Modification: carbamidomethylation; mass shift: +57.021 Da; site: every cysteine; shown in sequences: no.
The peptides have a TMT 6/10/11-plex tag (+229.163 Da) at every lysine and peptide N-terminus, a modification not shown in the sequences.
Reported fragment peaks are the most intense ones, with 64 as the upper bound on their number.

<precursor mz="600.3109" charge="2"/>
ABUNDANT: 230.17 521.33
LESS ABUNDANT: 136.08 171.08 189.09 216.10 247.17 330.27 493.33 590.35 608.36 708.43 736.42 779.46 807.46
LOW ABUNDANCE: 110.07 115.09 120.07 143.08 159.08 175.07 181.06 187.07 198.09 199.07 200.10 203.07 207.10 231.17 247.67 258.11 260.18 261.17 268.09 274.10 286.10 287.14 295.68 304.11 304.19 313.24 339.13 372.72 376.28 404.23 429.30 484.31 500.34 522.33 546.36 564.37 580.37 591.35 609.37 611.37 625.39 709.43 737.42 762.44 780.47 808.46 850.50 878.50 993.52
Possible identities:
- SM(+15.99)QSQAFR	fairly high
Mods: oxidation on M2
Theoretical neutral mass: 1198.5967 Da
Precursor error: +8.7 ppm
Intensity explained: 32%
Cleavages seen: 6 of 7
Precursor neutral mass: 1198.607 Da
Order not shown by the fragments: S1-M2
Interpreted peaks:
F immonium	120.07
y1	175.07
y2-H2O	304.19
y3-NH3	376.28
y4	521.33
y4 13C	522.33
a3	564.37
y5-H2O	590.35
y5	608.36
y5 13C	609.37
y6	736.42
y6 13C	737.42
a5	779.46
b5	807.46
b5 13C	808.46
a6	850.50
b6	878.50

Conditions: Organism of origin: Mus musculus. Experimental condition: strain: C57BL/6J; material: pancreatic islets. Fragments were measured at unit resolution, so match them within 0.5 m/z.